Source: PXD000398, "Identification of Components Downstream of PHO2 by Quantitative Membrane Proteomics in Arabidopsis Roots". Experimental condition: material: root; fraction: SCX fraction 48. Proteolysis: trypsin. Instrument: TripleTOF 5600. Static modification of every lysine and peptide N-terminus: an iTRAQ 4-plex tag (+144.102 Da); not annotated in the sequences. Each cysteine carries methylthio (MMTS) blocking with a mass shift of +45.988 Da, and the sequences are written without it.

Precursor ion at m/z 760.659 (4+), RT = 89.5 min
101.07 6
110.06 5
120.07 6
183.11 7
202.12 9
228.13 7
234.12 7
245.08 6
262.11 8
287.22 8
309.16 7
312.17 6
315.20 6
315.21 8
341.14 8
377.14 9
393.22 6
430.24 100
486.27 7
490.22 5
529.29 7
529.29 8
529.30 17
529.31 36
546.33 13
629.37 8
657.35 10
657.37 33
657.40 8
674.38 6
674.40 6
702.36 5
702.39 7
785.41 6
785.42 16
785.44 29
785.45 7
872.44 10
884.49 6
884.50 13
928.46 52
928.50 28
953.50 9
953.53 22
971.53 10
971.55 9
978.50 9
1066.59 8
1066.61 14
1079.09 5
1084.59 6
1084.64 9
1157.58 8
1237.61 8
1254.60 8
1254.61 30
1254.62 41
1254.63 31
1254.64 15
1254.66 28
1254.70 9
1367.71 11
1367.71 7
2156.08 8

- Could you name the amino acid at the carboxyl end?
  Arginine, i.e. R.

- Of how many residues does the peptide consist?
  Residues: 25.

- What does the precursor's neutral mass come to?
  3038.607 Da = 4 × (m/z − 1.00728).

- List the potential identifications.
  GIDVQQVSLVINFDLPTQPENYLHR [very high]

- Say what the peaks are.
  y2+	312.17
y5+	702.36
y7+	928.46
y9+	1157.58
y10+	1254.62
y11+	1367.71
y16++	978.50
y18+	2156.08
b2+	315.21
b3+	430.24
b4+	529.31
b5+	657.37
b6+	785.42
b7+	884.49
b8+	971.53
b9+	1084.59
y10-NH3+	1237.61
b8-H2O+	953.53
b9-H2O+	1066.59
a2+	287.22
a5+	629.37

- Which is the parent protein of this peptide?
  Eukaryotic initiation factor 4A-1 (EIF4A1, P41376), residues 341 to 365; it is shared, with other genes numbering 7.

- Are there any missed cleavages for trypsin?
  None present.

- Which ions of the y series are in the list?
  y2, y5, y7, y9, y10, y11, y16 and y18.

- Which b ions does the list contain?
  b2, b3, b4, b5, b6, b7, b8 and b9.